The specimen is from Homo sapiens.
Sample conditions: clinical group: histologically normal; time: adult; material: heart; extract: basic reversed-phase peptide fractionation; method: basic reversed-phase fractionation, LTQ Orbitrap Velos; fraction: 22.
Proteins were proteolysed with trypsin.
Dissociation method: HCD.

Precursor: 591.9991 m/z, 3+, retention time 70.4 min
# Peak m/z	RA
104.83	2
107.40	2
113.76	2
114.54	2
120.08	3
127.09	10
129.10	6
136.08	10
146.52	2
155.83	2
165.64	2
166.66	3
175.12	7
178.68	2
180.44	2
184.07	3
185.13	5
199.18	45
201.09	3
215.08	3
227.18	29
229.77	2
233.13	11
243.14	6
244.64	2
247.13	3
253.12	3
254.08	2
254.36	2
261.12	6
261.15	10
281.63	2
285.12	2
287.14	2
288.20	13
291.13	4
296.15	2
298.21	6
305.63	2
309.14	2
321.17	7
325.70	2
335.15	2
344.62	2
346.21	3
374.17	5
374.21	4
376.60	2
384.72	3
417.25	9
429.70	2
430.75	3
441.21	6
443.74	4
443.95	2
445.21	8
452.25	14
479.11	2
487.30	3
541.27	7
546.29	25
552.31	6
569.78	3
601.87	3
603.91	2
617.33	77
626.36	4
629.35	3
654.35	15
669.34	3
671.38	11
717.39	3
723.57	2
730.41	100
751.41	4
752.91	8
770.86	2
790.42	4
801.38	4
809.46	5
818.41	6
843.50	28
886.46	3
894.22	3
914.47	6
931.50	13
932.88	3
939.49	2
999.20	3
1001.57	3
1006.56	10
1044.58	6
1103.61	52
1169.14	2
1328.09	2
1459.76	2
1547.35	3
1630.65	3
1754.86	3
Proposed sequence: (carb)-ILASDKPYILAEELR
Match probability: 99%
Lower-ranked matches: nothing close
Calculated monoisotopic mass: 1772.9673 Da; Bonds covered: 12 of 14; Taxon: Homo sapiens; Precursor neutral mass: 1772.975 Da; Order taken from the database: S4-K6
What each peak is: y1 (175.12), y2 (288.20), y3 (417.25), y4 (546.29), y5 (617.33), y6 (730.41), y7 (843.50), y8 (1006.56), y9 (1103.61), y9++ (552.31), y12++ (717.39), y13++ (752.91), y14++ (809.46), b6 (671.38), b7++ (384.72), b8 (931.50), b9 (1044.58), b6-NH3 (654.35), b7-NH3 (751.41), b8-NH3 (914.47), a1 (129.10), internal LA (185.13), internal IL-CO (199.18), internal AE (201.09), internal IL (227.18), internal PY-CO (233.13), internal PY (261.12), internal ILA (298.21), internal PYI (374.21), internal PYIL (487.30), imm. Y (136.08)